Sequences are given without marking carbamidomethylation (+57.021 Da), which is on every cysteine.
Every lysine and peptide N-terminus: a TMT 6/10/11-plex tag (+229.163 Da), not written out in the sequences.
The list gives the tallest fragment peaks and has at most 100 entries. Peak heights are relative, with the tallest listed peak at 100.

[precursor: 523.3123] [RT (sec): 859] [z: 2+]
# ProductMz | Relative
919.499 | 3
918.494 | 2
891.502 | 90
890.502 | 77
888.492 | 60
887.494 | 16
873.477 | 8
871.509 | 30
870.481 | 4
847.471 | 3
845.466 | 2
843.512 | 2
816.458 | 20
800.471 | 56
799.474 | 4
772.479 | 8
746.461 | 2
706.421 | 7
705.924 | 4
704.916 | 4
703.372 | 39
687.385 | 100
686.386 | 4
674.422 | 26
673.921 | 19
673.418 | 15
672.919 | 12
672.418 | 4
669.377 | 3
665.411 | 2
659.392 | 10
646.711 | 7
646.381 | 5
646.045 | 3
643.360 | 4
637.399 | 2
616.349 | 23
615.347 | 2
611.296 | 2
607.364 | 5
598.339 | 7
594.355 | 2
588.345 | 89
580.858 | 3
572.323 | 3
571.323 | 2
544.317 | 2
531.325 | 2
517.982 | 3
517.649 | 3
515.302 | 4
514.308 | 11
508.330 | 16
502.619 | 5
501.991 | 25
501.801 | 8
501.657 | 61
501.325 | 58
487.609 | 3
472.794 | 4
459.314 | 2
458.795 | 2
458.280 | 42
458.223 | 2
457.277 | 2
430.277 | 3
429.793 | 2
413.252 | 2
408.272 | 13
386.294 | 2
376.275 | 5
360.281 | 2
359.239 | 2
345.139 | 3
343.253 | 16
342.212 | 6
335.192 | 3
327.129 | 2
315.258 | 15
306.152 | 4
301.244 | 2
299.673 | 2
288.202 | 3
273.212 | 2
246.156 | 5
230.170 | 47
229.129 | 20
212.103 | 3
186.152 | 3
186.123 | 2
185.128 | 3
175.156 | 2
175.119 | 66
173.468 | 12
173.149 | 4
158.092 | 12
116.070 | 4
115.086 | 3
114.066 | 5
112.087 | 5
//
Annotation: y1 at 175.119, y2 at 246.156, y3 at 359.239, y4 at 430.277, y5 at 531.325, y6 at 588.345, y7 at 703.372, b1 at 343.253, b2 at 458.280, b3 at 515.302, b4 at 616.349, b5 at 687.385, b6 at 800.471, b7 at 871.509, y1-NH3 at 158.092, y2-NH3 at 229.129, y3-NH3 at 342.212, y4-NH3 at 413.252, y6-NH3 at 571.323, b4-H2O at 598.339, b5-H2O at 669.377, a1 at 315.258, a5 at 659.392, a6 at 772.479, a7 at 843.512, precursor-H2O++ at 514.308, int(AI) at 185.128, int(DGTA) at 345.139, immonium R-NH3 at 112.087, tag ion at 230.170
Leading candidate: IDGTAIAR
Match confidence: 99%
Other candidates: -
Modified residues: only the fixed ones
Molecular formula: C42[13C]4H81N12[15N]O14
Mass error: -2.9 ppm
Bond coverage: 7 of 7
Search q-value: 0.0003
From protein: C-1-tetrahydrofolate synthase, cytoplasmic (CTHT_0045900, G0S9H4)
Protein positions: 140-147
Protein's organism: Chaetomium thermophilum
Neutral mass: 1044.610 Da
Stretches of unproven order: none

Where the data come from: The specimen is from Thermochaetoides thermophila. Sample details: strain: CGMCC 3.17990; material: mycelium; medium: CCM medium; time: 3 days growth; temperature: 30, 50 and 55 °C mixed in one TMT set; fraction: 4. The proteins underwent trypsin digestion. Setup: Q Exactive Plus, HCD.